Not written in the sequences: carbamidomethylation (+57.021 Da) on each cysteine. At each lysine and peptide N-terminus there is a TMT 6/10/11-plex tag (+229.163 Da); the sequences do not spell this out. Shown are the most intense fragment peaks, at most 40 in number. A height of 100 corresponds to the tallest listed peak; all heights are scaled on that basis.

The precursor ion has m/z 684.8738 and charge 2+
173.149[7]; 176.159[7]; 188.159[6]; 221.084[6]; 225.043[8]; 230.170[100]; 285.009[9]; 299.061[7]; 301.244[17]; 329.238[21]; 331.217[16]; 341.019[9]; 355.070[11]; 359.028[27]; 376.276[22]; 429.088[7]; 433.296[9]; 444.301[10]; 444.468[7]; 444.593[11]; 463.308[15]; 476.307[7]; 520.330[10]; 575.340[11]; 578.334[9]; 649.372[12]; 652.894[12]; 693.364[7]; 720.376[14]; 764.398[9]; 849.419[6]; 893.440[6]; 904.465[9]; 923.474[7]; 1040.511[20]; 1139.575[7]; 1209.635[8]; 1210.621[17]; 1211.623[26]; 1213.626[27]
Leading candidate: VFEDESGK, 0.99
Theoretical neutral mass: 1367.7338 Da | Mass error: -0.6 ppm | Share of listed intensity explained: 46% | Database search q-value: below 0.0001 | Precursor neutral mass: 1367.733 Da
Annotated peaks: 230.170 -> whole tag, 301.244 -> a1, 329.238 -> b1, 376.276 -> y1, 433.296 -> y2, 476.307 -> b2, 520.330 -> y3, 649.372 -> y4, 720.376 -> b4, 764.398 -> y5, 849.419 -> b5, 893.440 -> y6, 1040.511 -> y7

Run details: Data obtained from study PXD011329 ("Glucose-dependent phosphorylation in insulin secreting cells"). The sample was taken from Rattus norvegicus. RIPA lysis, TCEP reduction, iodoacetamide alkylation, methanol/chloroform precipitation, trypsin/LysC digestion, TMT10plex labelling and pooling, TiO2 phosphopeptide enrichment; nano RP-LC MS/MS on an LTQ Orbitrap Elite with C18 PepMap columns. Sample conditions: strain: INS-1E; material: cell lysate; medium: Krebs-Ringer bicarbonate HEPES buffer; multiplexed conditions: high glucose 16.7 mM and low glucose 2.5 mM at 5, 30 and 60 min. Proteins were digested with trypsin. The peptides were measured on LTQ Orbitrap Elite.